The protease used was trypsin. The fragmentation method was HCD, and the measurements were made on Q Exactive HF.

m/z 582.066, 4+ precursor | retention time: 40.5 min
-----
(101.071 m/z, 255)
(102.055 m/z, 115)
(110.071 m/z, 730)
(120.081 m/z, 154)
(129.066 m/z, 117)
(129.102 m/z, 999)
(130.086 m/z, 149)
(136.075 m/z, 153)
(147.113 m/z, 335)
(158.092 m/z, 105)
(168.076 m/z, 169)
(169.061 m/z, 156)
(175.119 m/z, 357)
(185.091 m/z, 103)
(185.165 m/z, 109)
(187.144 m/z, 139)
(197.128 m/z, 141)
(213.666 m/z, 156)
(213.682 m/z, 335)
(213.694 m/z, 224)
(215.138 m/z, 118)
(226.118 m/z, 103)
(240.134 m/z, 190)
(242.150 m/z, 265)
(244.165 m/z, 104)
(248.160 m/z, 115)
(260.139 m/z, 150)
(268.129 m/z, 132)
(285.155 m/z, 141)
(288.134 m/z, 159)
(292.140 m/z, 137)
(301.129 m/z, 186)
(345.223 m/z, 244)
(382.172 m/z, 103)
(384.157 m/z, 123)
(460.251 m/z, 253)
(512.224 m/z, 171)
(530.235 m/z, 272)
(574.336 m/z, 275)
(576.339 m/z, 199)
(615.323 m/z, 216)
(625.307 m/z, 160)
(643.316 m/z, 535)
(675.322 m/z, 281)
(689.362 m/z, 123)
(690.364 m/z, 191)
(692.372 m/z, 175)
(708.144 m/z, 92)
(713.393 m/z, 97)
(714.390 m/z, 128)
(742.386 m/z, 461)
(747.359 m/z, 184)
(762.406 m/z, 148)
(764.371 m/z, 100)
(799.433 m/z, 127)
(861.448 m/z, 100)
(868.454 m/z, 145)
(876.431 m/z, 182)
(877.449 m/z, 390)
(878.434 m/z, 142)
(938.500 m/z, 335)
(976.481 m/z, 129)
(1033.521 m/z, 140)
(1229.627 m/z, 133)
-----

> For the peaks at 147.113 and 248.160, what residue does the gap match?
The two peaks differ by 101.047; this matches threonine (T), residue mass 101.048.

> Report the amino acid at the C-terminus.
Lysine (K).

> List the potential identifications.
HYQTLVIQLPGHPQHQTVTK, probability 99%

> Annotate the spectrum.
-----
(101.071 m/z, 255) imm. Q
(102.055 m/z, 115) unknown
(110.071 m/z, 730) imm. H
(120.081 m/z, 154) unknown
(129.066 m/z, 117) unknown
(129.102 m/z, 999) y1-H2O+
(130.086 m/z, 149) y1-NH3+
(136.075 m/z, 153) imm. Y
(147.113 m/z, 335) y1+
(158.092 m/z, 105) unknown
(168.076 m/z, 169) unknown
(169.061 m/z, 156) unknown
(175.119 m/z, 357) unknown
(185.091 m/z, 103) unknown
(185.165 m/z, 109) unknown
(187.144 m/z, 139) unknown
(197.128 m/z, 141) unknown
(213.666 m/z, 156) unknown
(213.682 m/z, 335) unknown
(213.694 m/z, 224) unknown
(215.138 m/z, 118) unknown
(226.118 m/z, 103) unknown
(240.134 m/z, 190) unknown
(242.150 m/z, 265) unknown
(244.165 m/z, 104) unknown
(248.160 m/z, 115) y2+
(260.139 m/z, 150) unknown
(268.129 m/z, 132) unknown
(285.155 m/z, 141) unknown
(288.134 m/z, 159) unknown
(292.140 m/z, 137) internal-PGH
(301.129 m/z, 186) b2+
(345.223 m/z, 244) unknown
(382.172 m/z, 103) unknown
(384.157 m/z, 123) unknown
(460.251 m/z, 253) unknown
(512.224 m/z, 171) b4-H2O+
(530.235 m/z, 272) b4+
(574.336 m/z, 275) unknown
(576.339 m/z, 199) y5+
(615.323 m/z, 216) y11++
(625.307 m/z, 160) b5-H2O+
(643.316 m/z, 535) b5+
(675.322 m/z, 281) unknown
(689.362 m/z, 123) unknown
(690.364 m/z, 191) unknown
(692.372 m/z, 175) unknown
(708.144 m/z, 92) unknown
(713.393 m/z, 97) y6+
(714.390 m/z, 128) a6+
(742.386 m/z, 461) b6+
(747.359 m/z, 184) unknown
(762.406 m/z, 148) unknown
(764.371 m/z, 100) unknown
(799.433 m/z, 127) unknown
(861.448 m/z, 100) unknown
(868.454 m/z, 145) unknown
(876.431 m/z, 182) unknown
(877.449 m/z, 390) unknown
(878.434 m/z, 142) unknown
(938.500 m/z, 335) y8+
(976.481 m/z, 129) unknown
(1033.521 m/z, 140) unknown
(1229.627 m/z, 133) y11+
-----